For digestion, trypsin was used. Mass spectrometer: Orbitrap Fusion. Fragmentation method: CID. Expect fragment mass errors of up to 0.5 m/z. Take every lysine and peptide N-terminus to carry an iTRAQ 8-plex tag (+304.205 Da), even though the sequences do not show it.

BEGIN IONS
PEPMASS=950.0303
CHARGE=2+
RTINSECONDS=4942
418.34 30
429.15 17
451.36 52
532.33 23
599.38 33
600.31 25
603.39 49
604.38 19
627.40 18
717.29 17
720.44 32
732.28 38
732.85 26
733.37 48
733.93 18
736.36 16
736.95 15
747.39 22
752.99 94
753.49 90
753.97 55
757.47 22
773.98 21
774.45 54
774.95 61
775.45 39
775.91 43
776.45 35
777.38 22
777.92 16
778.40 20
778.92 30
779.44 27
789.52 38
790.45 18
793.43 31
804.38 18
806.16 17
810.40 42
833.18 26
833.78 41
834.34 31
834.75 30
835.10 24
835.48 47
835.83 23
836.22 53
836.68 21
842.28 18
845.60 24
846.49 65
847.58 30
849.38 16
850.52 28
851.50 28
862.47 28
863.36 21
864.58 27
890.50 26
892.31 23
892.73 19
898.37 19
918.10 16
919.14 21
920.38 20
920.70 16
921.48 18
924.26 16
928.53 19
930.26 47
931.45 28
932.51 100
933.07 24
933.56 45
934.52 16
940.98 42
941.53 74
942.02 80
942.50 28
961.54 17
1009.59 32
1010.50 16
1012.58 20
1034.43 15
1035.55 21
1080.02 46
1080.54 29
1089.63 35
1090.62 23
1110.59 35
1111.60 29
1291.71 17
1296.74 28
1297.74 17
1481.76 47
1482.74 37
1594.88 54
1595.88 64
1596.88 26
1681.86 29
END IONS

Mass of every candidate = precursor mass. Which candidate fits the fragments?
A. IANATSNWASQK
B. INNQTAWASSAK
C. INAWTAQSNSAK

The peptide is INAWTAQSNSAK (C). The matched b and y ions number 8 for A, 6 for B and 13 for C.

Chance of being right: 0.99
Annotated peaks:
- 418.34: b1
- 451.36: y1
- 532.33: b2
- 603.39: b3
- 604.38: b3 iso1
- 789.52: b4
- 790.45: b4 iso1
- 810.40: y5
- 862.47: a5
- 890.50: b5
- 940.98: prec-H2O(2+)
- 961.54: b6
- 1009.59: y7
- 1010.50: y7 iso1
- 1089.63: b7
- 1090.62: b7 iso1
- 1110.59: y8
- 1111.60: y8 iso1
- 1296.74: y9
- 1297.74: y9 iso1
- 1481.76: y11
- 1482.74: y11 iso1